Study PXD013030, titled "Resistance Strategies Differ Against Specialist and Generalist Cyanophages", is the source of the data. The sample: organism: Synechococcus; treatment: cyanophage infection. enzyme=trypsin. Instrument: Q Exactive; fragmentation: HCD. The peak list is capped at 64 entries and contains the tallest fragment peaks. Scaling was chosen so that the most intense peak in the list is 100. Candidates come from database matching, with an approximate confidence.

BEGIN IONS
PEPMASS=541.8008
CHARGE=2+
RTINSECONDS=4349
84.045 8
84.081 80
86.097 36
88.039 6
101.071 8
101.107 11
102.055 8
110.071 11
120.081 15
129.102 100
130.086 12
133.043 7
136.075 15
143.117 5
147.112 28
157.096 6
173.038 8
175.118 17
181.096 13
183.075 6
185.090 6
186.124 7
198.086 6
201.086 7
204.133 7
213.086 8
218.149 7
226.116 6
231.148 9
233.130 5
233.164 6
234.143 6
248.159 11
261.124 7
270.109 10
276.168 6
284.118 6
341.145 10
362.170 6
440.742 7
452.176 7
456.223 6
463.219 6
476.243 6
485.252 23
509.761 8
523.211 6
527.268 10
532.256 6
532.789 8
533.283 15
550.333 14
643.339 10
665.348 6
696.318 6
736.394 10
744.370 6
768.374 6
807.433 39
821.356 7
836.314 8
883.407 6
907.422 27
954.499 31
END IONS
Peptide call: KFAADFK[Carbamidomethyl]AK
Est. probability: 75%
Observed mass: 1081.587 Da
Marked peaks: imm K-NH3 = 84.081 | imm D = 88.039 | a1 = 101.107 | imm F = 120.081 | y1-H2O = 129.102 | y1-NH3 = 130.086 | y1 = 147.112 | y2 = 218.149 | b2 = 276.168 | prec-NH3^2+ = 533.283 | y4 = 550.333 | y6 = 736.394 | y7 = 807.433 | y8 = 954.499